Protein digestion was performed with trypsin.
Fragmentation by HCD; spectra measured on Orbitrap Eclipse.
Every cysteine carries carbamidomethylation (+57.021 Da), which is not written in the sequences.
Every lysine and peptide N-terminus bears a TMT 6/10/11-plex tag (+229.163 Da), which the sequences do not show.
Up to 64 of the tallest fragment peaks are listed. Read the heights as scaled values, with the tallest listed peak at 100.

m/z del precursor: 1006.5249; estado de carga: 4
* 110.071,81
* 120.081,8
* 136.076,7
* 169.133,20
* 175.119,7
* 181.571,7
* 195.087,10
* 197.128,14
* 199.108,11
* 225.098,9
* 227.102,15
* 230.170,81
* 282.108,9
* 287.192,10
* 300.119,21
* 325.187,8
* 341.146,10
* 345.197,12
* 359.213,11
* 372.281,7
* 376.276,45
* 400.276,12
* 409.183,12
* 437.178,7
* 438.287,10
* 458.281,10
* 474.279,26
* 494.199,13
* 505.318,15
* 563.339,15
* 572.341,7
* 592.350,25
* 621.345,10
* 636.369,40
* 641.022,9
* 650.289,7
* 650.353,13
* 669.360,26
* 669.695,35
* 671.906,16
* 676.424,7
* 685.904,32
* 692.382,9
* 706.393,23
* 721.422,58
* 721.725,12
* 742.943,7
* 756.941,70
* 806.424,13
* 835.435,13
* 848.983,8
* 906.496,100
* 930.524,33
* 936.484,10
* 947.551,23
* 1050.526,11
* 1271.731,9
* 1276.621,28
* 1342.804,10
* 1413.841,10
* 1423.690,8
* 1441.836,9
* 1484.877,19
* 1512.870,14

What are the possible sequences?
  GIYLRDPVQVAAPSDHGVGIEPVFPENTENSEK (0.99)

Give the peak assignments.
Imm-H = 110.071; Imm-F = 120.081; Imm-Y = 136.076; int PV-CO = 169.133; int HG = 195.087; int PV = 197.128; int EP-CO = 199.108; int EP = 227.102; intact tag = 230.170; int PSD-H2O = 282.108; b(1)+ = 287.192; int PSD = 300.119; int PVQ = 325.187; int PEN = 341.146; a(2)+ = 372.281; y(1)+ = 376.276; b(2)+ = 400.276; int DHGV = 409.183; int PSDH = 437.178; b(6)++ = 474.279; int PSDHG = 494.199; y(2)+ = 505.318; b(3)+ = 563.339; b(8)++ = 572.341; y(3)+ = 592.350; b(9)++ = 636.369; b(16)+++ = 650.353; b(17)+++ = 669.360; b(17)+++ M+1 = 669.695; b(4)+ = 676.424; b(10)++ = 685.904; y(4)+ = 706.393; b(11)++ = 721.422; b(12)++ = 756.941; y(5)+ = 835.435; b(14)++ = 848.983; b(15)++ = 906.496; b(6)-NH3+ = 930.524; y(6)+ = 936.484; b(6)+ = 947.551; y(7)+ = 1050.526; b(9)+ = 1271.731; y(9)+ = 1276.621; a(11)+ = 1413.841; y(10)+ = 1423.690; b(11)+ = 1441.836; a(12)+ = 1484.877; b(12)+ = 1512.870

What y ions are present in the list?
y1, y2, y3, y4, y5, y6, y7, y9 and y10.

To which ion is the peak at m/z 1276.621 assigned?
The identity of the m/z 1276.621 peak is y(9)+: the last 9 residues (PENTENSEK), charge 1+.